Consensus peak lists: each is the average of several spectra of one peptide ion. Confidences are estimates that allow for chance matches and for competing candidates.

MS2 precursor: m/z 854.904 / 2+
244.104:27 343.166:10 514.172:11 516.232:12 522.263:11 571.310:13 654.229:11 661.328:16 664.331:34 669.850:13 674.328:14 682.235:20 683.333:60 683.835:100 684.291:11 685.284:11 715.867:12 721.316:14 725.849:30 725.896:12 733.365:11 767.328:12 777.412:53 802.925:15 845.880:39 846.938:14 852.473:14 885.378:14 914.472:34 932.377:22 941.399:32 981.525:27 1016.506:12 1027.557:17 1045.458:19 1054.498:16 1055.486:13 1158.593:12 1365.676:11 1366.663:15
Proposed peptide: EEEYMLHLAAEFAR [almost certain, 99%]
Mods: none
Elemental formula: C76H113N19O24S
Residues the ladder does not order: E11-R14
Explained peaks: 522.263 y4, 654.229 a5, 661.328 y11 2+, 664.331 y6, 682.235 b5, 725.849 y12 2+, 777.412 y7, 845.880 precursor-H2O 2+, 914.472 y8, 932.377 b7, 1027.557 y9, 1045.458 b8, 1158.593 y10

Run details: The sample under study is from Zea mays. Fragmentation by CID.